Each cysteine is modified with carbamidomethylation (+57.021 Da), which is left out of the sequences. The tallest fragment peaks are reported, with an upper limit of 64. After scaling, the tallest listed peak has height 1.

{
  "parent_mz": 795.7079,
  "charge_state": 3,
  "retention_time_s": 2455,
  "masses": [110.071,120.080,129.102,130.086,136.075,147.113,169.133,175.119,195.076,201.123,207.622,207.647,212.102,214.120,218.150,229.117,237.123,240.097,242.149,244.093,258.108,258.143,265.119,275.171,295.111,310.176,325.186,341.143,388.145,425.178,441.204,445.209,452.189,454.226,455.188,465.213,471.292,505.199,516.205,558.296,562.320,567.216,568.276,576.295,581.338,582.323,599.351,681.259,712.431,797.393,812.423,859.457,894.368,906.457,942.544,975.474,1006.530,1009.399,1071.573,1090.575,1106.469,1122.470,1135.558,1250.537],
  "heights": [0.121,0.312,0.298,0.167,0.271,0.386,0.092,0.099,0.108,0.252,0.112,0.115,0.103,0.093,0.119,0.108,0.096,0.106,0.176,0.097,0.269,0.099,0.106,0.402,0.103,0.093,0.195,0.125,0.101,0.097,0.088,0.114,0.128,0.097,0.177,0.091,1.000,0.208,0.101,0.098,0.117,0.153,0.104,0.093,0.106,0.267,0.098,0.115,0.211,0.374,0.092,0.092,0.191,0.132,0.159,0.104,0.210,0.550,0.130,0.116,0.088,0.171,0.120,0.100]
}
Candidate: GGEHADNNVDIQEFM[Oxidation]IQPVGAK [confident]
Modified residues: oxidation on M15 | Molecular formula: C101H157N29O36S | Theoretical neutral mass: 2384.1067 Da | Error: -2.0 ppm | Intensity explained: 63% | Bonds covered: 15 of 21 | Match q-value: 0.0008 | Termini: one end was not made by the enzyme | Order not fixed by the main ion series: G1-E3, H4-A5, N8-V9, F14-M15, P18-V19
Assigned peaks:
147.113: y1
218.150: y2
275.171: y3
471.292: y5
599.351: y6
712.431: y7
1006.530: y9
244.093: b3
452.189: b5
567.216: b6
681.259: b7
894.368: b9
1009.399: b10
505.199: b10^2+
1122.470: b11
1250.537: b12
129.102: y1-18
130.086: y1-17
201.123: y2-17
258.143: y3-17
582.323: y6-17
942.544: y9-64
214.120: int NV
229.117: int DI
240.097: int QE-18
242.149: int IQ
258.108: int QE
295.111: int FM[Oxidation]
325.186: int QPV
110.071: imm H
120.080: imm F

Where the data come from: Protease used: trypsin. Recorded with HCD fragmentation (instrument: Q Exactive).